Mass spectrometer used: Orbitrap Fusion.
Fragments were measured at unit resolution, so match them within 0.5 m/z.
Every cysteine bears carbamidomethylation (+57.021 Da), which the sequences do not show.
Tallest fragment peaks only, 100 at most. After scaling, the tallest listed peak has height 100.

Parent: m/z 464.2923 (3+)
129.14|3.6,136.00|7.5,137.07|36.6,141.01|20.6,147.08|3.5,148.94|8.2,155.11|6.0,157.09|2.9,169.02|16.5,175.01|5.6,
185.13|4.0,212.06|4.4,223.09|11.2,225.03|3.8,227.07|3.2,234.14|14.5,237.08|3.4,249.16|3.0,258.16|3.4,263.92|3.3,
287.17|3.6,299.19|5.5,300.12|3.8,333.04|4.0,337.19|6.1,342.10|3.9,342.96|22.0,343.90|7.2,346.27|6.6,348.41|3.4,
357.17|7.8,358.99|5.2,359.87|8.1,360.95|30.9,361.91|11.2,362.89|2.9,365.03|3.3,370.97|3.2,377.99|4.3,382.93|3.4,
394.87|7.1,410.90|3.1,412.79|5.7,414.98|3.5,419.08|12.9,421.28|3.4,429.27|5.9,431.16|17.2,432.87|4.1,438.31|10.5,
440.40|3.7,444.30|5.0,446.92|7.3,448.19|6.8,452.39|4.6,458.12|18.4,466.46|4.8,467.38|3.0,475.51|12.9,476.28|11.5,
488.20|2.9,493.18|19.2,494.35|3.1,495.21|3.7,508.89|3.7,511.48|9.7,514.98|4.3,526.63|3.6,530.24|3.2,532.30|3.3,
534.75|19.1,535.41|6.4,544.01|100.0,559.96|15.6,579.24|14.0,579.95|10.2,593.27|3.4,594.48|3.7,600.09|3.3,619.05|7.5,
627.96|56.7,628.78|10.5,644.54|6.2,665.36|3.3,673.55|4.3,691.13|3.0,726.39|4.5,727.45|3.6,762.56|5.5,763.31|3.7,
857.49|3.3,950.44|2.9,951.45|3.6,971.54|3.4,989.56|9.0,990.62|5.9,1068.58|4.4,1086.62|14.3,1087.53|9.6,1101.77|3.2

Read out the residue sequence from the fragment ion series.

Neutral mass 1389.855 Da (precursor m/z 464.2923, 3+).

y ladder as read from the C-terminus, with water plus a proton (19.018) as the base:
y? 155.11: +136.09 = a gap that this step does not resolve
y? 212.06: +56.95 = G
y? 299.19: +87.13 = S
y? 493.18: +193.99 = a gap (could be G + H, or P + P, in either order)
y? 726.39: +233.21 = a gap that this step does not resolve
y? 989.56: +263.17 = a gap that this step does not resolve
y? 1086.62: +97.06 = P
Interval from the last y ion to the full peptide (MH+): 304.24 = a gap that this step does not resolve

Stepping through the b ions from the N-terminus, beginning from a proton (1.007):
b? 234.14: +233.13 = a gap that this step does not resolve
b? 665.36: +431.22 = a gap that this step does not resolve
b? 762.56: +97.20 = P

The complement of y 1086.62 lies 71.11 from b 234.14: A
The complement of y 493.18 lies 136.13 from b 762.56: a gap that this step does not resolve

Putting the steps together: (233.13 Da)AP(263.17 Da)P(136.13 Da)(193.99 Da)SG(136.09 Da). This is not a full sequence.

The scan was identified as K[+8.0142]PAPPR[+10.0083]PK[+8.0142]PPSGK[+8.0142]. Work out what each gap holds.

233.13 = K[+8.0142]P (calculated 233.162)
263.17 = PR[+10.0083] (calculated 263.162)
136.13 = K[+8.0142] (calculated 136.109)
193.99 = PP (calculated 194.106)
136.09 = K[+8.0142] (calculated 136.109)
Its calculated mass is 1389.855 Da, and the precursor gives 1389.855.

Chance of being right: 99%
Peak labels: y10++ = 544.01, y12++ = 627.96, y1-H2O = 137.07, y5 = 493.18, y10-H2O++ = 534.75, b2 = 234.14, y10 = 1086.62, y11++ = 579.24, y12+++ = 419.08, y10 iso1 = 1087.53, y9 = 989.56, y1 = 155.11, y9 iso1 = 990.62, y3 = 299.19, b7 = 762.56, y7 = 726.39, y2 = 212.06, b3-H2O = 287.17, b6 = 665.36, y5 iso1 = 494.35